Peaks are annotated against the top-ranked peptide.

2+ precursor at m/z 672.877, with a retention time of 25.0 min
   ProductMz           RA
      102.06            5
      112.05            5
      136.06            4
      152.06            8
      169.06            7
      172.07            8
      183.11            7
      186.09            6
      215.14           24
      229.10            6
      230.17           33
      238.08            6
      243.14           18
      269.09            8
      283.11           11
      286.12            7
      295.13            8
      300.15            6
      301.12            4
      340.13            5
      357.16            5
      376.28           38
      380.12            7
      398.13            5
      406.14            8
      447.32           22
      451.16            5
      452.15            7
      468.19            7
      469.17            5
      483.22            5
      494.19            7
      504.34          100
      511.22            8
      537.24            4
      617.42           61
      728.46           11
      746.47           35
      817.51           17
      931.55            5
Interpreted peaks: 376.28 -> y1; 447.32 -> y2; 504.34 -> y3; 617.42 -> y4; 746.47 -> y5; 817.51 -> y6; 931.55 -> y7; 243.14 -> b2; 728.46 -> y5-H2O; 511.22 -> b5-NH3; 215.14 -> a2; 172.07 -> int. GN; 186.09 -> int. NA; 229.10 -> int. NN; 283.11 -> int. EGN-H2O; 286.12 -> int. GNN; 301.12 -> int. EGN; 357.16 -> int. GNNA; 102.06 -> immonium E; 230.17 -> whole tag
First choice: LEGNNAELGAK[+229.1629]
Confidence: 99%
Molecular formula: C54[13C]4H98N15[15N]O20
Matched intensity: 77%
Cleavages seen: 8 of 10
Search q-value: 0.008
Precursor neutral mass: 1343.739 Da
Order not fixed by the main ion series: L1-E2, G3-N4

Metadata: Cleaved with trypsin. Fragmentation mode: HCD.